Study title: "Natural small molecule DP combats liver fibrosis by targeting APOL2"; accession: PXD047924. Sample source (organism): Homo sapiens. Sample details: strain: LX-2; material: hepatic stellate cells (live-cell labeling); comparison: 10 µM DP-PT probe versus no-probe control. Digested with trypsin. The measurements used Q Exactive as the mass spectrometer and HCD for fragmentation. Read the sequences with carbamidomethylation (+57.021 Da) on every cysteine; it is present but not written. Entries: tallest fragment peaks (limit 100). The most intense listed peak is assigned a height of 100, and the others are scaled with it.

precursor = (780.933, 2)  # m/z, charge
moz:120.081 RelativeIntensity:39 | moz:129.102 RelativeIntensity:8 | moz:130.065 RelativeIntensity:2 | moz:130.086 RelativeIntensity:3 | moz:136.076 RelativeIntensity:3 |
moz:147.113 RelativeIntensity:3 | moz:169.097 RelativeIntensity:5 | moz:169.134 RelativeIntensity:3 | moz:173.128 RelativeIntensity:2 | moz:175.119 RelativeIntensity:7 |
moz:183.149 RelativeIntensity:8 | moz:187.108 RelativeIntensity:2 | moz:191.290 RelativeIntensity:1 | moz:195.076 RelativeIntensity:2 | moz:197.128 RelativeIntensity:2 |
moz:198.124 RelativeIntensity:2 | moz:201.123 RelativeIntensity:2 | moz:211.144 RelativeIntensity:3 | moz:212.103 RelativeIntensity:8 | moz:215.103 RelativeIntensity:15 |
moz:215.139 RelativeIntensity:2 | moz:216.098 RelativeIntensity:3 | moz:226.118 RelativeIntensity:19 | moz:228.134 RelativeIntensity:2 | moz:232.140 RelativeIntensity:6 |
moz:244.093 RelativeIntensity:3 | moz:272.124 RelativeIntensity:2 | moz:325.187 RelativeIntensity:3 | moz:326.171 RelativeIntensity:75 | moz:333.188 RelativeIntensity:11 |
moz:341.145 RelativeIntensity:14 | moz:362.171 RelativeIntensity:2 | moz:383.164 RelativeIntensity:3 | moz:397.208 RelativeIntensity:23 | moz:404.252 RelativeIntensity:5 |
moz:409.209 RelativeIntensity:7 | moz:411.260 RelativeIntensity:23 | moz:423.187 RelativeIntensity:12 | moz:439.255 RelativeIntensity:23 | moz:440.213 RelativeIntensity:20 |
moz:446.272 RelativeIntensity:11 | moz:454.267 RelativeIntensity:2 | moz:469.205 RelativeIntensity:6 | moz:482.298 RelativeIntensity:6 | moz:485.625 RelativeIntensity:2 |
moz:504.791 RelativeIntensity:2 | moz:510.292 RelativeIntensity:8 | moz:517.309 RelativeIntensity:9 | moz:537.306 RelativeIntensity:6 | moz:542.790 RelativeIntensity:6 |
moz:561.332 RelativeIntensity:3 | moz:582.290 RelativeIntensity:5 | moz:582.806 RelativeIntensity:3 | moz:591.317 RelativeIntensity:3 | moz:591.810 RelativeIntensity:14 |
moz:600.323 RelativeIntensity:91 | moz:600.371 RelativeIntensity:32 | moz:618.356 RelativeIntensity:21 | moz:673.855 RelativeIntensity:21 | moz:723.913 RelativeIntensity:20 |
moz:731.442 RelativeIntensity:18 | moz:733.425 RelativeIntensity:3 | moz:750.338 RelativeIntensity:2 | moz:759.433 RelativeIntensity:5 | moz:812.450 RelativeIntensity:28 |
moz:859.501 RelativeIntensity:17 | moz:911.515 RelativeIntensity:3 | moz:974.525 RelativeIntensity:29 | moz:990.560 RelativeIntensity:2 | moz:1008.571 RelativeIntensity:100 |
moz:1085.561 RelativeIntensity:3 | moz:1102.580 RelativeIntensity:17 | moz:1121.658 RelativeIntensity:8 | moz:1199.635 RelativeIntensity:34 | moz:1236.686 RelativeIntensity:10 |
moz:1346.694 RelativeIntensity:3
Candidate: [Carbamyl]-APLDIPVPDPVKEK
Estimated confidence: 0.80
Observed mass: 1559.851 Da
Peak identities: 129.102 is y1-H2O | 130.086 is y1-NH3 | 147.113 is y1 | 212.103 is b2 | 325.187 is b3 | 326.171 is int PLD | 404.252 is y3 | 409.209 is int PVPD | 439.255 is int PLDI | 440.213 is b4 | 454.267 is int PVKE | 504.791 is y9^2 | 537.306 is int PDPVK | 561.332 is y10^2 | 600.371 is y5 | 723.913 is y13^2 | 812.450 is y7 | 911.515 is y8 | 990.560 is y9-H2O | 1008.571 is y9 | 1121.658 is y10 | 1236.686 is y11